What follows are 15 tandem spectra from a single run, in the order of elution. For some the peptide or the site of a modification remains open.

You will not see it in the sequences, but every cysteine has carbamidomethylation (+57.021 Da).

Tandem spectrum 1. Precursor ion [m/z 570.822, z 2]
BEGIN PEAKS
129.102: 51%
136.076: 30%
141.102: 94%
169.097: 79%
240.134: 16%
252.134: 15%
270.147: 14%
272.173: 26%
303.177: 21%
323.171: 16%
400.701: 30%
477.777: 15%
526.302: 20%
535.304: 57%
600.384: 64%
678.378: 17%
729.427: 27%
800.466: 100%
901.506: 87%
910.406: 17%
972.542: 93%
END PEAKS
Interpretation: APATAESIKPR [confident, 99%]
Modified residues: none; Matched intensity: 81%; From protein: Acetyl-CoA C-acetyltranferase 1 (ACAT1, A0A3Q7GJA8); Neutral mass: 1139.629 Da; Order not shown by the fragments: S7-K9, P10-R11
Fragment ions:
- a2+, 141.102
- b2+, 169.097
- b3+, 240.134
- internal PAT-H2O, 252.134
- internal PAT, 270.147
- y2+, 272.173
- b4-H2O+, 323.171
- y9-H2O++, 477.777
- y10-H2O++, 526.302
- y10++, 535.304
- y5+, 600.384
- y6+, 729.427
- y7+, 800.466
- y8+, 901.506
- y9+, 972.542

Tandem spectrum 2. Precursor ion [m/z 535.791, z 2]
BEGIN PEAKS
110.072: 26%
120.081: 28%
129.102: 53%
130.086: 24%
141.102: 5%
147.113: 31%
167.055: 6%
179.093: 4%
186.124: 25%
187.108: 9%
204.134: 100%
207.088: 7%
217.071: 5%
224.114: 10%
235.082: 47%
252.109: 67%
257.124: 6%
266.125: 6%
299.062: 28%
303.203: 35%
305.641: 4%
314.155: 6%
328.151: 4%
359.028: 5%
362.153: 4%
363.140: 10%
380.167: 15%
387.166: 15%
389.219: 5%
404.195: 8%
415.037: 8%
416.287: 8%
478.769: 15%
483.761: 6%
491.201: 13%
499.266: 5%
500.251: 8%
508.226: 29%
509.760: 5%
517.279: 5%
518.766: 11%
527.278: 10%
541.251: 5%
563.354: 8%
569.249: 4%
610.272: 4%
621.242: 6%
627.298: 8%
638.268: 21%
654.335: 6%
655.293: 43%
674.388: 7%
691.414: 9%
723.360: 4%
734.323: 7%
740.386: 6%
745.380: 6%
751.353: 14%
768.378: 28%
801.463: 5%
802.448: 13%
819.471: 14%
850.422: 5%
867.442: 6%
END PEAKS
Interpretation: NHQQFLVGK [confident, 99%]
Modified residues: none; Matched intensity: 82%; Neutral mass: 1069.567 Da; Order not shown by the fragments: none
Fragment ions:
- immonium H, 110.072
- immonium F, 120.081
- y1-H2O+, 129.102
- y1-NH3+, 130.086
- y1+, 147.113
- y2-H2O+, 186.124
- y2-NH3+, 187.108
- y2+, 204.134
- a2+, 224.114
- b2-NH3+, 235.082
- b2+, 252.109
- internal QQ, 257.124
- internal HQ, 266.125
- y3+, 303.203
- b5++, 328.151
- b3-H2O+, 362.153
- b3-NH3+, 363.140
- b3+, 380.167
- internal QFL, 389.219
- internal QQF, 404.195
- y4+, 416.287
- y8++, 478.769
- b4-NH3+, 491.201
- b4+, 508.226
- internal QQFL, 517.279
- precursor-NH3++, 527.278
- internal HQQF, 541.251
- y5+, 563.354
- a5+, 627.298
- b5-NH3+, 638.268
- b5+, 655.293
- y6-NH3+, 674.388
- y6+, 691.414
- a6+, 740.386
- b6-NH3+, 751.353
- b6+, 768.378
- y7-NH3+, 802.448
- y7+, 819.471
- b7-NH3+, 850.422
- b7+, 867.442

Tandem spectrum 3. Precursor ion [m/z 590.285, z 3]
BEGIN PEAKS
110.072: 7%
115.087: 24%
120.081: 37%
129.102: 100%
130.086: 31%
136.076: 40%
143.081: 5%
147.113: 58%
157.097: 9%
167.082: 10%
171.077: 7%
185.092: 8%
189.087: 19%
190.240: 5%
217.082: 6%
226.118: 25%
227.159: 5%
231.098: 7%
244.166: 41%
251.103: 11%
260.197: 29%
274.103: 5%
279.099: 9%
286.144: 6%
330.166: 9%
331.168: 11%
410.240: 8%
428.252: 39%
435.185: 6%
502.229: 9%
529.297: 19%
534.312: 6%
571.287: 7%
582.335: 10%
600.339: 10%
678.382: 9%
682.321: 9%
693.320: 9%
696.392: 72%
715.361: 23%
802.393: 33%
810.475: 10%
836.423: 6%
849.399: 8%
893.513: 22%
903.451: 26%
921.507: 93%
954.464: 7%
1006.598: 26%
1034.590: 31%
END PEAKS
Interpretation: FKDYQPSTSDATPSPK [confident, 99%]
Modified residues: none; Matched intensity: 49%; From protein: Acetyltransferase component of pyruvate dehydrogenase complex (LOC101244498, A0A3Q7H441); Neutral mass: 1767.833 Da; Order not shown by the fragments: F1-Q5, P6-S7, P13-S14
Fragment ions:
- immonium F, 120.081
- y1-H2O+, 129.102
- y1-NH3+, 130.086
- immonium Y, 136.076
- y1+, 147.113
- y3-H2O++, 157.097
- y2+, 244.166
- internal SDA, 274.103
- y4-H2O+, 410.240
- y4+, 428.252
- y5+, 529.297
- y6-H2O+, 582.335
- y6+, 600.339
- b5+, 682.321
- y7+, 715.361
- y8+, 802.393
- y9+, 903.451

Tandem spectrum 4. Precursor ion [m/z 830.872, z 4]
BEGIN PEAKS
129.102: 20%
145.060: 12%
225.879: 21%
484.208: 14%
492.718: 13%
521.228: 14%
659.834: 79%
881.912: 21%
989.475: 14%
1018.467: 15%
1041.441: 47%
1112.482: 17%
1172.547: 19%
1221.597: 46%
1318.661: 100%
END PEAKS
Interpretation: IGEHMTGGGSGGASSGSQGGDQSPPEAEYEEVKK [tentative, 60%]; other [tentative, 40%]
Neutral mass: 3319.459 Da
Fragment ions:
- y1-H2O+, 129.102
- internal GS, 145.060
- b11++, 492.718
- b12++, 521.228
- y11++, 659.834
- y16++, 881.912
- y18++, 989.475
- b12+, 1041.441
- b13+, 1112.482
- y10+, 1221.597
- y11+, 1318.661

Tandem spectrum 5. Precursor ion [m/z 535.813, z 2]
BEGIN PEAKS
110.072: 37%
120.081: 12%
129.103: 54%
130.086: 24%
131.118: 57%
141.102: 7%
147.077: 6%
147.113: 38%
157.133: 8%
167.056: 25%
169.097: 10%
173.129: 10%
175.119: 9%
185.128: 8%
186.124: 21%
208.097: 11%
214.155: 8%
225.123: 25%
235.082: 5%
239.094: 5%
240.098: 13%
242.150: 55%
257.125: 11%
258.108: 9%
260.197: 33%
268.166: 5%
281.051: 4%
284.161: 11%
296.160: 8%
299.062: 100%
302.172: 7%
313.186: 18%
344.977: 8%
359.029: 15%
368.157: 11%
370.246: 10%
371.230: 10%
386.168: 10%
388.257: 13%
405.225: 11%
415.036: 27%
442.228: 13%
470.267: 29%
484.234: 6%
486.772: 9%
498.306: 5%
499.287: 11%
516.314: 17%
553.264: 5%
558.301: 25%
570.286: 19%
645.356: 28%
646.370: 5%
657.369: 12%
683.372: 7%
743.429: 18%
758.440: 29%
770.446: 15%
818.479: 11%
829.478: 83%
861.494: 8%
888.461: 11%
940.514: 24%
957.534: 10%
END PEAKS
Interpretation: IQALEQQIK [confident, 99%]
Modified residues: none; Matched intensity: 53%; From protein: acetyl-CoA carboxytransferase (LOC101256513, A0A3Q7HZ02); Neutral mass: 1069.611 Da; Order not shown by the fragments: none
Fragment ions:
- y1-H2O+, 129.103
- y1-NH3+, 130.086
- y1+, 147.113
- internal AL-CO, 157.133
- internal AL, 185.128
- a2+, 214.155
- b2-NH3+, 225.123
- internal EQ-H2O, 240.098
- b2+, 242.150
- internal QQ, 257.125
- internal EQ, 258.108
- y2+, 260.197
- b3-NH3+, 296.160
- b3+, 313.186
- internal EQQ-H2O, 368.157
- y3-H2O+, 370.246
- y3-NH3+, 371.230
- internal EQQ, 386.168
- y3+, 388.257
- internal QALE, 442.228
- y8-H2O++, 470.267
- y4-H2O+, 498.306
- y4-NH3+, 499.287
- y4+, 516.314
- y5+, 645.356
- b6+, 683.372
- y6+, 758.440
- y7+, 829.478
- y8-NH3+, 940.514
- y8+, 957.534

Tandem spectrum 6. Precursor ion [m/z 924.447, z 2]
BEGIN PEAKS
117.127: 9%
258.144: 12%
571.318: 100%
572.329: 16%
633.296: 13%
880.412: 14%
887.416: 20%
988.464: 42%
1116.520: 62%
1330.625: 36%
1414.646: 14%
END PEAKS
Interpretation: IGSLM(+15.99)DVQTSNDPEGLR [fairly confident, 90%]
Modified residues: oxidation on M5; Matched intensity: 84%; Neutral mass: 1846.879 Da; Order not shown by the fragments: I1-S3, L4-M5, S10-D12, P13-R17
Fragment ions:
- b3+, 258.144
- y5+, 571.318
- b6+, 633.296
- y8+, 887.416
- y9+, 988.464
- y10+, 1116.520
- y12+, 1330.625

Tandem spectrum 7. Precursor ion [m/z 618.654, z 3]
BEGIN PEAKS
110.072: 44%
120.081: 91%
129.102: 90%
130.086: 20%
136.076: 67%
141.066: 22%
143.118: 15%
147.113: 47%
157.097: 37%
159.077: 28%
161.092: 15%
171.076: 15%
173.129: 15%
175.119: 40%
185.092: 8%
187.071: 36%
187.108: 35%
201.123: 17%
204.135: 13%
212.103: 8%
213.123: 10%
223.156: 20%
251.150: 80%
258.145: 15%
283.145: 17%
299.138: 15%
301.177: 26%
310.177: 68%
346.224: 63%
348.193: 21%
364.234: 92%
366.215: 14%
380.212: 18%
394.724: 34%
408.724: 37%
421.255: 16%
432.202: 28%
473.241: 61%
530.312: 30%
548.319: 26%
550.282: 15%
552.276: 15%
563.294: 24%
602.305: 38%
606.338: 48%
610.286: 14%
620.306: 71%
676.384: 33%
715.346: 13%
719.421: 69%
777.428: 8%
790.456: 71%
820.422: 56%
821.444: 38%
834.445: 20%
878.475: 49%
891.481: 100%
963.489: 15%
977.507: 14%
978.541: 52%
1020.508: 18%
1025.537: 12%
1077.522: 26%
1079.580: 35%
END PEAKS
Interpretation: HLIPSAGTGEATVFYYK [confident, 99%]
Modified residues: none; Matched intensity: 59%; Neutral mass: 1852.940 Da; Order not shown by the fragments: H1-L2, P4-S5, A6-G7, T12-V13
Fragment ions:
- immonium H, 110.072
- immonium F, 120.081
- y1-H2O+, 129.102
- y1-NH3+, 130.086
- immonium Y, 136.076
- internal SA-H2O, 141.066
- y1+, 147.113
- internal PS-CO, 157.097
- internal SA, 159.077
- internal TV-CO, 173.129
- internal PS, 185.092
- internal GE, 187.071
- internal TV, 201.123
- a2+, 223.156
- b2+, 251.150
- b6-H2O++, 301.177
- y2+, 310.177
- b3-H2O+, 346.224
- internal TVF, 348.193
- b3+, 364.234
- b8-H2O++, 380.212
- b9-H2O++, 408.724
- y3+, 473.241
- b5-H2O+, 530.312
- b5+, 548.319
- y4+, 620.306
- b7+, 676.384
- b8+, 777.428
- y6+, 820.422
- b9+, 834.445
- b10+, 963.489
- y8+, 1020.508
- y9+, 1077.522

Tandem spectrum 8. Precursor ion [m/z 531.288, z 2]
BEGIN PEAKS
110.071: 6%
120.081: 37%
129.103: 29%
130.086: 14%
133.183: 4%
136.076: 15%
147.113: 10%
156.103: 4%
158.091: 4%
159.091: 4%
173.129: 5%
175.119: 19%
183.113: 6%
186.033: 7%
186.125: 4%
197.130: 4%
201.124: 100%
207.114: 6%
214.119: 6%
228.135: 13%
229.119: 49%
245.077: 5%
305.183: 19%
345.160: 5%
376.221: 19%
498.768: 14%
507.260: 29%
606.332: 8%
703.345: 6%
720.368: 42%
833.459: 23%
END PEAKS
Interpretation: DLINVMASAK [confident, 99%]
Modified residues: none; Matched intensity: 73%; From protein: L-threonate dehydrogenase (A0A3Q7FSK2); Neutral mass: 1060.561 Da; Order not shown by the fragments: D1-L2, S8-A9
Fragment ions:
- y1-H2O+, 129.103
- y1-NH3+, 130.086
- y1+, 147.113
- internal NV-CO, 186.125
- a2+, 201.124
- internal NV, 214.119
- internal IN, 228.135
- b2+, 229.119
- y3+, 305.183
- internal NVM, 345.160
- y4+, 376.221
- y5+, 507.260
- y6+, 606.332
- y7-NH3+, 703.345
- y7+, 720.368
- y8+, 833.459

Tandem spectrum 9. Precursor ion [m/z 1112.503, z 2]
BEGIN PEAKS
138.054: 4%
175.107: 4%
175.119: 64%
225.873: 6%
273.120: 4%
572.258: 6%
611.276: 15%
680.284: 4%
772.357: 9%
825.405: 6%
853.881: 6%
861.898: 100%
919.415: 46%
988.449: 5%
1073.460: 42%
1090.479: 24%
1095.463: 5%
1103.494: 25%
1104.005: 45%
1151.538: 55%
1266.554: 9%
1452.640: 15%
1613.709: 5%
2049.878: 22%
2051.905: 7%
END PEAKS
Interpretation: ASLDDNRWDYYTIGTYDR [fairly confident, 90%]
Modified residues: none; Matched intensity: 88%; From protein: Beta-fructofuranosidase (A0A3Q7IMP2); Neutral mass: 2222.991 Da; Order not shown by the fragments: A1-D4, N6-R7, T12-I13, G14-D17
Fragment ions:
- y1+, 175.119
- y2-NH3+, 273.120
- internal DNRW, 572.258
- y5+, 611.276
- b7+, 772.357
- y7+, 825.405
- y13++, 861.898
- y14++, 919.415
- b9+, 1073.460
- precursor-H2O++, 1103.494
- precursor-NH3++, 1104.005
- y9+, 1151.538
- y10+, 1266.554
- y11+, 1452.640
- b13+, 1613.709
- b17+, 2049.878

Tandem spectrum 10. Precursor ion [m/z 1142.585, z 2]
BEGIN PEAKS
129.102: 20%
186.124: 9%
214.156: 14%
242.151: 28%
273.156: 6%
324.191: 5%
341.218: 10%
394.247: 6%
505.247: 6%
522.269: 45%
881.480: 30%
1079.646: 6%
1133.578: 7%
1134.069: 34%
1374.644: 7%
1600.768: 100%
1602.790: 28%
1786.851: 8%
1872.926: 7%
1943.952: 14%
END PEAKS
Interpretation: QLVASGKPESFSGDFLVPSYR [fairly confident, 90%]
Modified residues: none; Matched intensity: 82%; From protein: Oxygen-evolving enhancer protein 1, chloroplastic (OEE1, A0A3Q7H7F3); Neutral mass: 2283.155 Da; Order not shown by the fragments: Q1-L2, S5-K7, P8-D14, F15-V17, P18-R21
Fragment ions:
- internal GK, 186.124
- a2+, 214.156
- b2+, 242.151
- internal SGK, 273.156
- b3-NH3+, 324.191
- b3+, 341.218
- b4-H2O+, 394.247
- y4-NH3+, 505.247
- y4+, 522.269
- y7+, 881.480
- precursor-H2O++, 1133.578
- precursor-NH3++, 1134.069
- y14+, 1600.768
- y17+, 1872.926
- y18+, 1943.952

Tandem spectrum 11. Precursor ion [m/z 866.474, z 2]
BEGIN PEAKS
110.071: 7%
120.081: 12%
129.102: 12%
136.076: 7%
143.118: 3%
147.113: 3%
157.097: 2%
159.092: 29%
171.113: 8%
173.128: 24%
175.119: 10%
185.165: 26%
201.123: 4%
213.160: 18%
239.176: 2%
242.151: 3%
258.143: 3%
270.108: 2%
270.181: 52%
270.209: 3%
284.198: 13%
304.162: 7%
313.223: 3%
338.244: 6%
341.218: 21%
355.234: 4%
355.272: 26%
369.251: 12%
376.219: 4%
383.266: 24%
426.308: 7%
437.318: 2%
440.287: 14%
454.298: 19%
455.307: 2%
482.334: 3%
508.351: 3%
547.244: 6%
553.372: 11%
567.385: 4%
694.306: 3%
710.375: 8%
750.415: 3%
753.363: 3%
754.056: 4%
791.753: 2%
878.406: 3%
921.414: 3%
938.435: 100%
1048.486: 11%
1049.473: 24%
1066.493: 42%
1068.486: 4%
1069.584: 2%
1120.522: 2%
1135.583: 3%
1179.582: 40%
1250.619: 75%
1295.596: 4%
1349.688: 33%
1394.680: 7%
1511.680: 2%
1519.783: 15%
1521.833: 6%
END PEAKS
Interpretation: VIGLVAIQPFFGGEER [confident, 99%]
Modified residues: none; Matched intensity: 72%; From protein: Alpha/beta hydrolase fold-3 domain-containing protein (LOC101251935, A0A3Q7IH80); Neutral mass: 1730.933 Da; Order not shown by the fragments: V1-I2, P9-F11, G12-E14
Fragment ions:
- immonium F, 120.081
- internal IG-CO, 143.118
- internal IG, 171.113
- y1+, 175.119
- a2+, 185.165
- b2+, 213.160
- internal IQ, 242.151
- b3+, 270.181
- internal IGL, 284.198
- y2+, 304.162
- internal GLVA, 341.218
- a4+, 355.272
- b4+, 383.266
- b5+, 482.334
- y5+, 547.244
- b6+, 553.372
- y8-NH3+, 921.414
- y8+, 938.435
- y9-H2O+, 1048.486
- y9-NH3+, 1049.473
- y9+, 1066.493
- y10+, 1179.582
- y11+, 1250.619
- y12+, 1349.688
- y14+, 1519.783

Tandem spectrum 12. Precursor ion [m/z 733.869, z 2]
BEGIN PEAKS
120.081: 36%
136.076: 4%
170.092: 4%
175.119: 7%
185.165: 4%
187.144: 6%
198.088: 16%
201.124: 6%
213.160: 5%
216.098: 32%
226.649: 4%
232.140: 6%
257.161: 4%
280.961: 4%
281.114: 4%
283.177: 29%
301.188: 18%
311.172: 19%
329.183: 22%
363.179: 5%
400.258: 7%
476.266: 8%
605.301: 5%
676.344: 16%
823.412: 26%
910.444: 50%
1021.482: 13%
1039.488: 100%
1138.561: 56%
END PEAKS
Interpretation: GGTLVESFAELMGR [confident, 99%]
Modified residues: none; Matched intensity: 86%; Neutral mass: 1465.723 Da; Order not shown by the fragments: G1-T3
Fragment ions:
- immonium F, 120.081
- y1+, 175.119
- internal LV-CO, 185.165
- b3-H2O+, 198.088
- internal LV, 213.160
- b3+, 216.098
- y2+, 232.140
- a4+, 301.188
- b4-H2O+, 311.172
- b4+, 329.183
- y3+, 363.179
- y4+, 476.266
- y5+, 605.301
- y6+, 676.344
- y7+, 823.412
- y8+, 910.444
- y9-H2O+, 1021.482
- y9+, 1039.488
- y10+, 1138.561

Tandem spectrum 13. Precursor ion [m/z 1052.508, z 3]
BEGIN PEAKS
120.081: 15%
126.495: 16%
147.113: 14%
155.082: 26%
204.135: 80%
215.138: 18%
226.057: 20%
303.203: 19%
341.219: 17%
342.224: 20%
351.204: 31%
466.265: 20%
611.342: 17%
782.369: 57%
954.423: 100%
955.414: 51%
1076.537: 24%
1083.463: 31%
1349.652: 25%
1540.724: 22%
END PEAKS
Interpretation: LSGSAGQSLGAFLCPGITLELEGDSNDYVGK [fairly confident, 90%]
Modified residues: only the fixed ones; Matched intensity: 72%; From protein: glutamate synthase (NADH) (LOC101254281, A0A3Q7FKX4); Neutral mass: 3154.502 Da; Order not shown by the fragments: L1-F12, L13-C14, P15-L21, G23-D24, S25-D27
Fragment ions:
- immonium F, 120.081
- y1+, 147.113
- internal PG, 155.082
- y2+, 204.135
- internal IT, 215.138
- y3+, 303.203
- y4+, 466.265
- internal PGITLE, 611.342
- y7+, 782.369
- y9+, 954.423
- b12+, 1076.537
- y10+, 1083.463
- b14+, 1349.652

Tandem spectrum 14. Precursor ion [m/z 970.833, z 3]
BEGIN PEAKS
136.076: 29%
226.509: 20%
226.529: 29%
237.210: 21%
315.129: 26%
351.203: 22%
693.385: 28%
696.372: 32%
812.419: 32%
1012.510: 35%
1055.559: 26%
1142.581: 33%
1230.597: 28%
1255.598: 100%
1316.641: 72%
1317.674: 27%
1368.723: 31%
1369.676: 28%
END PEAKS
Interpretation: AVHLDYLEAGADIILSSSYQATIQGFK [fairly confident, 90%]
Modified residues: none; Matched intensity: 65%; From protein: Hcy-binding domain-containing protein (LOC101262954, A0A3Q7I5I0); Neutral mass: 2909.477 Da; Order not shown by the fragments: A1-L7, E8-A9, G10-D12, Y19-A21, T22-Q24, G25-K27
Fragment ions:
- immonium Y, 136.076
- internal AGAD, 315.129
- y3+, 351.203
- y6+, 693.385
- b7+, 812.419
- b9+, 1012.510
- y9+, 1055.559
- y10+, 1142.581
- b12+, 1255.598
- y12+, 1316.641

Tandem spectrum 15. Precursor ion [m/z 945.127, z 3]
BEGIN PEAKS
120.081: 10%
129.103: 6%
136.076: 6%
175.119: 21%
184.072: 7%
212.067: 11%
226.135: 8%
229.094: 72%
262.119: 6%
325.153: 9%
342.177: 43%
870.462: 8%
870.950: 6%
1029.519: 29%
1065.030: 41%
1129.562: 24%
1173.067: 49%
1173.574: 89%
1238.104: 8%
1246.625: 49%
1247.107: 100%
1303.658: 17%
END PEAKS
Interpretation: NNLFSEAGNFTSSFQRPILCLFDR [fairly confident, 90%]
Modified residues: only the fixed ones; Matched intensity: 76%; From protein: SEC1 family transport protein SLY1 (LOC101254952, A0A3Q7EUK6); Neutral mass: 2832.359 Da; Order not shown by the fragments: G8-F10, T11-D23
Fragment ions:
- immonium F, 120.081
- y1+, 175.119
- b2-NH3+, 212.067
- b2+, 229.094
- internal NF, 262.119
- b3-NH3+, 325.153
- b3+, 342.177
- y14++, 870.462
- y17++, 1029.519
- y18++, 1065.030
- y19++, 1129.562
- y20++, 1173.067
- y20++ M+1, 1173.574
- y21-NH3++, 1238.104
- y21++, 1246.625

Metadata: The biological source of the sample is Solanum lycopersicum. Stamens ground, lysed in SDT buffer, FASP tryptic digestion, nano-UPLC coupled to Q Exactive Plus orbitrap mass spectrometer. Conditions of this sample: strain: Micro-Tom; material: stamens from 10 mm floral buds. The proteins were cleaved with trypsin.